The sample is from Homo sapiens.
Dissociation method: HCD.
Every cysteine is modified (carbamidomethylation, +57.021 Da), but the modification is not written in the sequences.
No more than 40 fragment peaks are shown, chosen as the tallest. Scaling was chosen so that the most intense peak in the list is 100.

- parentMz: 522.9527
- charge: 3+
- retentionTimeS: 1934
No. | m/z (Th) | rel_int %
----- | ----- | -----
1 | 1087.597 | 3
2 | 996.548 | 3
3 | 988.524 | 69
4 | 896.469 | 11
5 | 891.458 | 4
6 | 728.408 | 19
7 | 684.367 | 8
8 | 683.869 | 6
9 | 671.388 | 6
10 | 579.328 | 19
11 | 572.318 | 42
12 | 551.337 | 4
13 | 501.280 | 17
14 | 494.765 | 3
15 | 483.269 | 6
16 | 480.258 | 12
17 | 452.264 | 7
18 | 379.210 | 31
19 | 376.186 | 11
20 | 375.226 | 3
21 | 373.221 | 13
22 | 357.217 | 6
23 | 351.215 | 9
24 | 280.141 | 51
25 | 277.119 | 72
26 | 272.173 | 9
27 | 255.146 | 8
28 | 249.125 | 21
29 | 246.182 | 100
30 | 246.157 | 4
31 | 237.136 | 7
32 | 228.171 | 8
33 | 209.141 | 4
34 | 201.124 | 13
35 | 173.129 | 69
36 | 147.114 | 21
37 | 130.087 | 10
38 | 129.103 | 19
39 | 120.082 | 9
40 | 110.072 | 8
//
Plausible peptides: {"TVAAHVPYGVAQTPR": 0.99}
Mods: none
Chemical formula: C70H111N21O20
Calculated mass: 1565.8314 Da
Mass error: +3.1 ppm
Share of listed intensity explained: 60%
Bonds covered: 9 of 14
Precursor neutral mass: 1565.836 Da
Order taken from the database: T1-V2, A3-H5, P7-Y8, P14-R15
Fragment assignments: y9 (988.524); a2 (173.129); internal-AAH (280.141); y5 (572.318); internal-VAAH (379.210); b6 (579.328); y7 (728.408); y4 (501.280); b2 (201.124); y3 (373.221); b5 (480.258); b9 (896.469); y2 (272.173); Imm-H (110.072); y2-NH3 (255.146); y13(2+) isotope (684.367); a5 (452.264); internal-HV (237.136); y13(2+) (683.869); y6 (671.388); y4-H2O (483.269); internal-HV-CO (209.141); a6 (551.337); y10 (1087.597); y9(2+) (494.765)